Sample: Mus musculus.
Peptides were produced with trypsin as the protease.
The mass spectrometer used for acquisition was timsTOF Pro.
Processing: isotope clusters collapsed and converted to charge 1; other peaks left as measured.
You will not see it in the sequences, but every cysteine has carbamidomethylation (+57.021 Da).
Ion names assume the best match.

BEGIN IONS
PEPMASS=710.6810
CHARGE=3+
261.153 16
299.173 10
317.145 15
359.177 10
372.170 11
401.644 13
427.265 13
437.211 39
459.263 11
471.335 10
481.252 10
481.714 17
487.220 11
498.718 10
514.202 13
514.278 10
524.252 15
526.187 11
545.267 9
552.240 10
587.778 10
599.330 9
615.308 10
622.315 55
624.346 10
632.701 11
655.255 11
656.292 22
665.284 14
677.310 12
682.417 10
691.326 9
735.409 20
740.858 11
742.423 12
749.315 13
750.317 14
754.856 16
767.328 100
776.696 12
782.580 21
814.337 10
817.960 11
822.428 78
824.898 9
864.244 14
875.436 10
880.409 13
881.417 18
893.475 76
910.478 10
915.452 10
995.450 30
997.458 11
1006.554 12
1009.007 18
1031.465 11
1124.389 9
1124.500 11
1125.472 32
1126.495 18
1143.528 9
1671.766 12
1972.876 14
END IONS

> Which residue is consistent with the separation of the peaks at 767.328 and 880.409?
Here the gap is 113.081, a match for leucine or isoleucine (L/I) with its residue mass of 113.084.

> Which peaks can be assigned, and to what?
m/z 261.153: y2 +NK
m/z 622.315: y5 +VDF
m/z 735.409: y6 +I
m/z 822.428: y7 +S
m/z 893.475: y8 +A
m/z 1006.554: y9 +L
m/z 437.211: b4
m/z 552.240: b5 +D
m/z 767.328: b7 +SQ
m/z 880.409: b8 +I
m/z 995.450: b9 +D
m/z 1124.500: b10 +E
m/z 754.856: b14++
m/z 749.315: b7-H2O
m/z 750.317: b7-NH3

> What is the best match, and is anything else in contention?
AHIDDSQIDELASIVDFNK (99%)

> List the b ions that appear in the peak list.
b4, b5, b7, b8, b9, b10 and b14.